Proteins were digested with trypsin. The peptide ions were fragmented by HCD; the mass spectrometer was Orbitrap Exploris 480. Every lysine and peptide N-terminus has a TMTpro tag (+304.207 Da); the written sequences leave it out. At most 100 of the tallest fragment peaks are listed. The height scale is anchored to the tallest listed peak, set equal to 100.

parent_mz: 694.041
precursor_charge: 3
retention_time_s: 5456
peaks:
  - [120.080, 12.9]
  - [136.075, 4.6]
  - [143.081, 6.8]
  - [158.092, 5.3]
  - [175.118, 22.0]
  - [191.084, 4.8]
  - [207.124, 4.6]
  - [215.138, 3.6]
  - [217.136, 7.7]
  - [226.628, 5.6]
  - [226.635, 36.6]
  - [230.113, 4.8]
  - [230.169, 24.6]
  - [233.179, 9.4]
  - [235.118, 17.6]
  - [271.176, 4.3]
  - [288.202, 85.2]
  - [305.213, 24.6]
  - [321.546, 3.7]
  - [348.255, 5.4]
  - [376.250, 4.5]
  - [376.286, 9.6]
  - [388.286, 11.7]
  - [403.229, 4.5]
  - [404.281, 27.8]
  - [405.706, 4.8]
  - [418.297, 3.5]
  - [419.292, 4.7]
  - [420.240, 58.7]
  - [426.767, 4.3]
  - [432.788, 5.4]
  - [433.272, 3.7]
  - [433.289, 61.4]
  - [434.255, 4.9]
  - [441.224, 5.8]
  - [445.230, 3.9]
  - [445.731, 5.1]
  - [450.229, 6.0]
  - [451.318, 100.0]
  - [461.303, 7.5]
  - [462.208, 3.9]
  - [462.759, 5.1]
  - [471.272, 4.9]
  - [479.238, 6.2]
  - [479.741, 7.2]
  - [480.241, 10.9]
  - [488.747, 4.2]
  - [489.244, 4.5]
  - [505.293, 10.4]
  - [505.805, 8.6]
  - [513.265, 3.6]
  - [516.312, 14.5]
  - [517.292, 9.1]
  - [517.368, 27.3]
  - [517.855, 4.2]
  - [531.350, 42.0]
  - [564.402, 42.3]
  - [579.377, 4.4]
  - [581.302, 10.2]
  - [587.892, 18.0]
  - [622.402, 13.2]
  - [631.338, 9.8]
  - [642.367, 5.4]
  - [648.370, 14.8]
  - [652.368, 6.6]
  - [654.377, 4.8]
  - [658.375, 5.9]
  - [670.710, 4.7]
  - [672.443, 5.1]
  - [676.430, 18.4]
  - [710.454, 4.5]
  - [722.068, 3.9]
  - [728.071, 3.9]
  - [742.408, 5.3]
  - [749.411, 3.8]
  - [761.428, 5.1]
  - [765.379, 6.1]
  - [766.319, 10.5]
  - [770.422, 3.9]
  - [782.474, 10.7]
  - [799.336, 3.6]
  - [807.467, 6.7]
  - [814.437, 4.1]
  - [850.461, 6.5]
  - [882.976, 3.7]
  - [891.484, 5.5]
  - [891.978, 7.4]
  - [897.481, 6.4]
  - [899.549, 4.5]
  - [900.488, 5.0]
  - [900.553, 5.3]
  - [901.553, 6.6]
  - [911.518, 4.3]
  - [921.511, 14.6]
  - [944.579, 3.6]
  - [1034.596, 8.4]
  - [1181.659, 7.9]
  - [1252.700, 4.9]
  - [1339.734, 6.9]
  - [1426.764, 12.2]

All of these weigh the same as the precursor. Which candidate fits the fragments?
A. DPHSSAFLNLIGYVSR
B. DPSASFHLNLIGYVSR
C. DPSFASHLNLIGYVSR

A: DPHSSAFLNLIGYVSR. Matched fragment ions of the b and y series: 12 for A, 7 for B and 7 for C.

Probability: 99%
Identified fragments: immonium F = 120.080, immonium Y = 136.075, y1-NH3 = 158.092, y1 = 175.118, cleaved tag = 305.213, b5-H2O++ = 405.706, b1 = 420.240, b6-H2O++ = 441.224, b6++ = 450.229, b2 = 517.292, y5 = 581.302, y7 = 807.467, y8 = 921.511, y9 = 1034.596, y10 = 1181.659, y11 = 1252.700, y12 = 1339.734, y13 = 1426.764